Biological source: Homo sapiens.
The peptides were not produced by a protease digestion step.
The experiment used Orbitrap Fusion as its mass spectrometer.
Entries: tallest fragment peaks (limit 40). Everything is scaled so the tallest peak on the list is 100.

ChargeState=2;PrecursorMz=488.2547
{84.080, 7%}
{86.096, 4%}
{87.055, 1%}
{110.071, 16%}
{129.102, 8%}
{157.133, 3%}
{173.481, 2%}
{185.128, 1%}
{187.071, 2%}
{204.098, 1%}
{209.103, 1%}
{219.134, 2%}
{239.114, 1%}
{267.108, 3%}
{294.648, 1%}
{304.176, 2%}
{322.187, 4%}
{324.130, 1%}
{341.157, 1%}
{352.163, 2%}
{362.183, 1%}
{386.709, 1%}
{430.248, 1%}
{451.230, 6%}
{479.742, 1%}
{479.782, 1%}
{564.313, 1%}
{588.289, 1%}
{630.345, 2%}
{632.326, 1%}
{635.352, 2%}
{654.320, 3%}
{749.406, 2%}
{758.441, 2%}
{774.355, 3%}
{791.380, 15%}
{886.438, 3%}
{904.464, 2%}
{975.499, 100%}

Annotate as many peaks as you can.
y(2) +NA at 204.098, y(3) +H at 341.157, y(6) +EIA at 654.320, y(7) +H at 791.380, y(8) +I at 904.464, b(2) +AI at 185.128, b(3) +H at 322.187, b(4) +E at 451.230, b(5) +I at 564.313, b(6) +A at 635.352, b(7)^2 +H at 386.709, y(2)-NH3 at 187.071, y(3)-NH3 at 324.130, y(7)-NH3 at 774.355, b(3)-H2O at 304.176, a(2) at 157.133, precursor-NH3^2 at 479.742, precursor at 975.499, immonium L/I at 86.096, immonium N at 87.055, immonium H at 110.071

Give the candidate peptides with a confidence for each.
AIHEIAHNA (confident)

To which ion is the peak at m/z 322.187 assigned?
The signal at m/z 322.187 is annotated b(3): the first 3 residues (AIH), charge 1+.